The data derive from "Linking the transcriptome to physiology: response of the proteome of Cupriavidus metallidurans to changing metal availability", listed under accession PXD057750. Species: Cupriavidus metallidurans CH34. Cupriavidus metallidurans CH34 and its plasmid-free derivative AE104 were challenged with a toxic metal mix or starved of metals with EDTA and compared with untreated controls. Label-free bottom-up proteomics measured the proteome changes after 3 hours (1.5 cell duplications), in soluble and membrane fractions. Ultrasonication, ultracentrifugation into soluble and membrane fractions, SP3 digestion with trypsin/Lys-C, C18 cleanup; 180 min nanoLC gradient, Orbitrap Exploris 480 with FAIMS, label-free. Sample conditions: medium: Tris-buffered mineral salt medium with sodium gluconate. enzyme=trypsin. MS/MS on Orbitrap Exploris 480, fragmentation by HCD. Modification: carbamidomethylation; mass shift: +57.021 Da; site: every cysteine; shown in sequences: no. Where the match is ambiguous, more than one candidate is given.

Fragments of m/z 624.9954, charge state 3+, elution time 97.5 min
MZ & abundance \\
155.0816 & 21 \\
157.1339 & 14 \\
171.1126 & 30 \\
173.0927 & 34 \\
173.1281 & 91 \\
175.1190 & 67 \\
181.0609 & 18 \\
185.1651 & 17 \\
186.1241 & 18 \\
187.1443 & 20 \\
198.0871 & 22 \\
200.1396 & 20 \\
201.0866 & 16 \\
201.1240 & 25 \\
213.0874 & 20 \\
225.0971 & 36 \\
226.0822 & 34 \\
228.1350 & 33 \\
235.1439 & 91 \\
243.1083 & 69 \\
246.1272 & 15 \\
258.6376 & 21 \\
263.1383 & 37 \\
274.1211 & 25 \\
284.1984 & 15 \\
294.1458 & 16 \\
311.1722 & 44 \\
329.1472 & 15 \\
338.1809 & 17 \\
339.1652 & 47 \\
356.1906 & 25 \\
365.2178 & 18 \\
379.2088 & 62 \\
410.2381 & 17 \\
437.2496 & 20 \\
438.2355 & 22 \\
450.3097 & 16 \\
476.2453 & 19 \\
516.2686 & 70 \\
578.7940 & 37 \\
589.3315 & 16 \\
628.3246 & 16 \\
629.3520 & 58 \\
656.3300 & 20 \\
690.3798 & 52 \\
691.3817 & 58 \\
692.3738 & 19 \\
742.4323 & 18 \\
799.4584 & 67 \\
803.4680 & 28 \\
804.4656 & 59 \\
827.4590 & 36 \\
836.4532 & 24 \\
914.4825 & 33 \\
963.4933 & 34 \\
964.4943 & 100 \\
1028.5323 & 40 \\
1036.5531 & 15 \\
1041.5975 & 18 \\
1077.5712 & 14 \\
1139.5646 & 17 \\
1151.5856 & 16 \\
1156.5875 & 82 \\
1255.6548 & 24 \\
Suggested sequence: QNIVYVGANDGLLHGFR, near certain, 99%
Modifications: none | Formula: C84H129N25O24 | Calculated monoisotopic mass: 1871.9642 Da | Precursor error: +0.1 ppm | Share of listed intensity explained: 50% | Bond coverage: 12 of 16 | Protein: Type-4 fimbrial biogenesis pilY1-related protein (Rmet_0192, Q1LRZ8) | Protein positions: 582-598 | Protein's organism: Cupriavidus metallidurans | Observed mass: 1871.964 Da | Residues whose order the peaks leave open: Q1-N2, V4-Y5, G7-A8, G15-F16
Fragment ions: y1+ = 175.1190, y3+ = 379.2088, y4+ = 516.2686, y4++ = 258.6376, y5+ = 629.3520, y6+ = 742.4323, y7+ = 799.4584, y8+ = 914.4825, y9+ = 1028.5323, y11+ = 1156.5875, y11++ = 578.7940, y12+ = 1255.6548, y12++ = 628.3246, b2+ = 243.1083, b3+ = 356.1906, y11-NH3+ = 1139.5646, b2-H2O+ = 225.0971, b2-NH3+ = 226.0822, b3-H2O+ = 338.1809, b3-NH3+ = 339.1652, b4-H2O+ = 437.2496, b4-NH3+ = 438.2355, int NI-CO = 200.1396, int NI = 228.1350, int VY-CO = 235.1439, int VY = 263.1383
Probable second peptide in the scan: GLICLTLTAER [z=2] - b2+ = 171.1126, b3+ = 284.1984, y4+ = 476.2453, y5+ = 589.3315, y6+ = 690.3798, y7+ = 803.4680, y8+ = 963.4933